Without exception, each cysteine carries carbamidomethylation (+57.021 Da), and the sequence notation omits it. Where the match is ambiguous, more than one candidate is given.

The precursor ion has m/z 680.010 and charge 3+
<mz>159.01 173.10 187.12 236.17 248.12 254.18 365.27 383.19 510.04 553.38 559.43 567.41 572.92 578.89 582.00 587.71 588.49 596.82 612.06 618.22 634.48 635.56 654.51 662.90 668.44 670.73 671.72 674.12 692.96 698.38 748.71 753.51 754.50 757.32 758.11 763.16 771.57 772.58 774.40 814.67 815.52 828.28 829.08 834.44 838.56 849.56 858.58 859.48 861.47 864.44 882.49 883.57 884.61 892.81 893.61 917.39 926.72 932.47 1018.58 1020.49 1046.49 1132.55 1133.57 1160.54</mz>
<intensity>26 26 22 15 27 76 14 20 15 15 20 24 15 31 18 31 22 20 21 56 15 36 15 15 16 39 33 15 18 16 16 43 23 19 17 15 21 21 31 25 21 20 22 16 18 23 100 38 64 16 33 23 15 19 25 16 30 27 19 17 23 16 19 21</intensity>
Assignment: GEK(+8.01)SDEDK(+8.01)DK(+8.01)EGEALEVK(+8.01)
Posterior probability: 99%
Elemental formula: C58[13C]24H136N14[15N]8O36
Share of listed intensity explained: 50%
Bonds covered: 11 of 17
Protein: Mitochondrial import receptor subunit TOM70 (TOMM70, O94826)
Protein positions: 276-293
Species: Homo sapiens
Observed mass: 2037.008 Da
Order not fixed by the main ion series: G1-E2, S4-D5, G12-L15, V17-K18
Assigned peaks: 254.18 y2; 383.19 y3; 753.51 y7; 882.49 y8; 1018.58 y9; 510.04 y9^2; 1133.57 y10; 635.56 y11^2; 692.96 y12^2; 757.32 y13^2; 858.58 y15^2; 572.92 y15^3; 926.72 y16^2; 618.22 y16^3; 187.12 b2; 654.51 b6; 1020.49 b9; 578.89 b10^2; 828.28 b15^2; 892.81 b16^2; 236.17 y2-18; 365.27 y3-18; 864.44 y8-18; 634.48 b11-18^2; 662.90 b12-18^2; 159.01 a2; 567.41 y5 or y10^2; 674.12 precursor-18^3; 754.50 y7 iso1; 883.57 y8 iso1

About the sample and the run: Sampled organism(s): Homo sapiens. MS instrument: Orbitrap Fusion. Fragment masses are of low resolution, good to about 0.5 m/z.